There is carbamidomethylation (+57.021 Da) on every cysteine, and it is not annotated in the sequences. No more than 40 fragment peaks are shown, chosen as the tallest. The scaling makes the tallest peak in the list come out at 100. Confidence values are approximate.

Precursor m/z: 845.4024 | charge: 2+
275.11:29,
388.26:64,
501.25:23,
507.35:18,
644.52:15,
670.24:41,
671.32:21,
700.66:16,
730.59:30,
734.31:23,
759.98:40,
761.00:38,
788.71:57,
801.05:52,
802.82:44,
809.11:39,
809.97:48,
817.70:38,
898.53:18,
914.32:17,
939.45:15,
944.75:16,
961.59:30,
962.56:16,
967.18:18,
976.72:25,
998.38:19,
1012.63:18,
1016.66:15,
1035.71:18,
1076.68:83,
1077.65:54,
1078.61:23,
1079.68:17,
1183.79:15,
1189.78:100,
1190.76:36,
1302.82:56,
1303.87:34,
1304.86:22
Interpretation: NCIIIDQYYCLSK, 99%
Modifications: only the fixed ones
Molecular formula: C74H116N18O23S2
Precursor mass error: +0.0 ppm
Intensity explained: 52%
Cleavages seen: 8 of 12
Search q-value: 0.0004
Observed mass: 1688.790 Da
Fragment ions: 507.35 [y4], 670.24 [y5], 961.59 [y7], 1076.68 [y8], 1189.78 [y9], 1302.82 [y10], 788.71 [y12^2], 275.11 [b2], 388.26 [b3], 501.25 [b4], 1183.79 [b9], 671.32 [y5 13C], 962.56 [y7 13C], 1077.65 [y8 13C], 1190.76 [y9 13C], 1303.87 [y10 13C]

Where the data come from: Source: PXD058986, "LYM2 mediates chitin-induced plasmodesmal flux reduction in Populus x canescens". This sample is of Populus tremula x Populus alba origin. The sample: strain: INRA 717-1B4; material: leaf; extract: chitin bead affinity pull-down, SDS-PAGE gel slice in-gel tryptic digest. The enzyme used for digestion was trypsin. Instrument | LTQ Orbitrap Velos. Fragment m/z values are accurate only to about 0.5.